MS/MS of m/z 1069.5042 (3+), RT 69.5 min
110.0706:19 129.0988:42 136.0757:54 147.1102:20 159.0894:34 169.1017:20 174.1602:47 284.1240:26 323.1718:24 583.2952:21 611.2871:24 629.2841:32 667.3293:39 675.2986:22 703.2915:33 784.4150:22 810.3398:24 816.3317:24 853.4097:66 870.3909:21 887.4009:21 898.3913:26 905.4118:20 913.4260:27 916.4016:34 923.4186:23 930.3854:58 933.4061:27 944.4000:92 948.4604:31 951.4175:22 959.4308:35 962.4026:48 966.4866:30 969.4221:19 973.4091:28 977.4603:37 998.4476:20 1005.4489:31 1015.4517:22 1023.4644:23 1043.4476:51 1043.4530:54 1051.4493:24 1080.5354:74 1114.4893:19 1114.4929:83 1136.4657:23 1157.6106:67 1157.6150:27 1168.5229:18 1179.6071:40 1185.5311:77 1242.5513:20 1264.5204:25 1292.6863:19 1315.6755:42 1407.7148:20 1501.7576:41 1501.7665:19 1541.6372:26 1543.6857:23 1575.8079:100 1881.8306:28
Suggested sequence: HSGGQYGENLAAGTNSSPADLVNLWYDEIK - almost certain, 99%
PTMs: none
Formula: C140H208N38O49
Monoisotopic mass: 3205.4952 Da
Error: -1.4 ppm
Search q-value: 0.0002
Measured neutral mass: 3205.491 Da
Stretches of unproven order: H1-E8, N9-L10, T14-S17, P18-A19, Y26-I29
Fragment matches:
y1: 147.1102
y5: 667.3293
y6: 853.4097
y7: 966.4866
y8: 1080.5354
y9: 1179.6071
y10: 1292.6863
y11: 1407.7148
y13: 1575.8079
b8: 816.3317
b10: 1043.4530
b11: 1114.4929
b12: 1185.5311
b13: 1242.5513
b21-H2O 2+: 1005.4489
internal PAD: 284.1240
immonium H: 110.0706
immonium Y: 136.0757
immonium W: 159.0894

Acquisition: Digestion of the proteins employed trypsin.